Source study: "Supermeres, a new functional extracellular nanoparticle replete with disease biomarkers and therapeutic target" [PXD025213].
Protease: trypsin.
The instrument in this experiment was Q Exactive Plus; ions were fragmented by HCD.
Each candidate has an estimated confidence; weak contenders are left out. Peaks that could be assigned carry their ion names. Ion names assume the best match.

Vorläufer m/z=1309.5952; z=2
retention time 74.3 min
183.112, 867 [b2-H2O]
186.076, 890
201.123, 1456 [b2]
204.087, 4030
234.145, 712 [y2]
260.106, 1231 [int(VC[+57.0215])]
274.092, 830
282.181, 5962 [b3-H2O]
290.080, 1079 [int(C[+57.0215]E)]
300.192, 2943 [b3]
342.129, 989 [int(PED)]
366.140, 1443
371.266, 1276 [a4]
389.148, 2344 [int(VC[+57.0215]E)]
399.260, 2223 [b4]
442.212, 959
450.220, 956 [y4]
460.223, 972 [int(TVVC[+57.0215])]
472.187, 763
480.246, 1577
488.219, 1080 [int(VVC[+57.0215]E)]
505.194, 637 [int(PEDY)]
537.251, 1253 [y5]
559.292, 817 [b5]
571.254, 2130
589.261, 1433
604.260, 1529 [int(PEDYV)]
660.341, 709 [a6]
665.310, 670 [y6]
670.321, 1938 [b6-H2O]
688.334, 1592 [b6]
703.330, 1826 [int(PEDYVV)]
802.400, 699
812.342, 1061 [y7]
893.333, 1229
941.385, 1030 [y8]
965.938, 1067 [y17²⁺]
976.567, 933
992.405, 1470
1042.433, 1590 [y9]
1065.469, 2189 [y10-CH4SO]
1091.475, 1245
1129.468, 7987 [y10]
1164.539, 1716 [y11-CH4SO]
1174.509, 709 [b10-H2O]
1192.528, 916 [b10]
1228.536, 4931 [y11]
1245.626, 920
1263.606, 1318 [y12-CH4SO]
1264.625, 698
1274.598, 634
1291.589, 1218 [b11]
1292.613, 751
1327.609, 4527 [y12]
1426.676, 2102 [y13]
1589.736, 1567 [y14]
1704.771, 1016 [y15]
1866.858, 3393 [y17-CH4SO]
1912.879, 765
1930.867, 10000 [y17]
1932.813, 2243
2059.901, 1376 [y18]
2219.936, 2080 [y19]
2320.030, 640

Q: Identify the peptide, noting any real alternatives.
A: VTVVC[+57.0215]EPEDYVVVSTEM[+15.9949]QSSESK
Chance of being right: 0.99

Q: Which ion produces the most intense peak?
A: The ion at m/z 1930.867 is y17, corresponding to the last 17 residues (PEDYVVVSTEMQSSESK), charge 1+.